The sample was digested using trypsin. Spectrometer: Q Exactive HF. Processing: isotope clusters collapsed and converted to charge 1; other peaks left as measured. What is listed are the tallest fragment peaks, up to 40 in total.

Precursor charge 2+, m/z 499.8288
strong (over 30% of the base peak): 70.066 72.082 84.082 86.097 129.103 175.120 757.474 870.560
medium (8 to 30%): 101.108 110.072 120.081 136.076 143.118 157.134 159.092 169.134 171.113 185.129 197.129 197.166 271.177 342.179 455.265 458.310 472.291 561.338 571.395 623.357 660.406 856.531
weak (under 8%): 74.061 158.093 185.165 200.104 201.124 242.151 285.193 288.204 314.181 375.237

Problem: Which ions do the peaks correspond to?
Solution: [(72.082, "imm. V"), (84.082, "imm. K-NH3"), (86.097, "imm. L/I"), (101.108, "a1"), (143.118, "int AV-CO"), (157.134, "int LA-CO"), (158.093, "y1-NH3"), (159.092, "imm. W"), (171.113, "int AV"), (175.120, "y1"), (185.129, "int LA"), (271.177, "b4 2+"), (288.204, "y2"), (458.310, "y4"), (571.395, "y5"), (757.474, "y6"), (870.560, "y7")]

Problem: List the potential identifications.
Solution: KLWLAVLR [almost certain, 99%]

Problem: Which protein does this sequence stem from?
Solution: Adenylosuccinate lyase (purB, A0ABY3ZEC3), residues 35 to 42.

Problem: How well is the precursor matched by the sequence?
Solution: Error in ppm: -0.6 (calculated m/z 499.8291).

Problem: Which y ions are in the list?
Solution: y1, y2, y4, y5, y6 and y7.

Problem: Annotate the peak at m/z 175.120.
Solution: The signal at m/z 175.120 is annotated y1: the last residue (R), charge 1+.